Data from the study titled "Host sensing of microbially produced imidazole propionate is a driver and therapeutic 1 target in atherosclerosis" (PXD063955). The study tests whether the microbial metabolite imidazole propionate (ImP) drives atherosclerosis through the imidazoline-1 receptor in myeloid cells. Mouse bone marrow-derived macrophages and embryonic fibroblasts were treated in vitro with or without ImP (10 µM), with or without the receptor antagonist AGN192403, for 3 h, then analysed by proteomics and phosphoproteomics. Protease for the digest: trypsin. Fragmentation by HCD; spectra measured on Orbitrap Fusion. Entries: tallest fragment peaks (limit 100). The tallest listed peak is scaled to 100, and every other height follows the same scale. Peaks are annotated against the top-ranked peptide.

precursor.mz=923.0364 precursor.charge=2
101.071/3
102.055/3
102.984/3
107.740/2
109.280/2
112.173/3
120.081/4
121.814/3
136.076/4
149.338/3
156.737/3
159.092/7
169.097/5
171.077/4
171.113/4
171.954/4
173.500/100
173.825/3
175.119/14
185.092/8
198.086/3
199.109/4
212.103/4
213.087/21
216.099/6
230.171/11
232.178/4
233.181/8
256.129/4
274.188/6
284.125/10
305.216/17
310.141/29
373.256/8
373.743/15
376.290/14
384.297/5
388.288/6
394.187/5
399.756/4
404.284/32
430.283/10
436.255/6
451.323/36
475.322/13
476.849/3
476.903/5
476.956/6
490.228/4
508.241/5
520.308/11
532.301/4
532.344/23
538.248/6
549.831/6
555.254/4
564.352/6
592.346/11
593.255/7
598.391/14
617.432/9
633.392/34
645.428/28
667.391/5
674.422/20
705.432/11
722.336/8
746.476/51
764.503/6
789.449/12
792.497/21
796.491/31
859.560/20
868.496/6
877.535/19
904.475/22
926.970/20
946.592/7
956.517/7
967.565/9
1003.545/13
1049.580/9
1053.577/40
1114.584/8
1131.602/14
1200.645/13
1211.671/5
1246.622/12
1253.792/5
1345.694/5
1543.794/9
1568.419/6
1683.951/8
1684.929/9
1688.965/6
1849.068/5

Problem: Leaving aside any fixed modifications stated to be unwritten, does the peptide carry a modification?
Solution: Yes, report a TMTpro tag on the N-terminus, carbamidomethylation on C7 and a TMTpro tag on K11.

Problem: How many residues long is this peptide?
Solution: It contains 11 residues.

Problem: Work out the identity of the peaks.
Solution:
ion	m/z
y1 +K[TMTpro]	451.32
y2 +F	598.39
y4 +PT	796.49
y5 +C[Carbamidomethyl]	956.52
y6 +P	1053.58
y7 +F	1200.65
b1 +[TMTpro]-V	404.28
b2 +A	475.32
b3 +G	532.34
b4 +I	645.43
b5 +F	792.50
b7 +PC[Carbamidomethyl]	1049.58
a1	376.29
a4	617.43
a5	764.50
imm. F	120.08
intact tag	305.22

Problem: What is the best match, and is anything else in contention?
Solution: [TMTpro]-VAGIFPC[Carbamidomethyl]PTFK[TMTpro] - 0.99

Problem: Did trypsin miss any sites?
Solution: None present.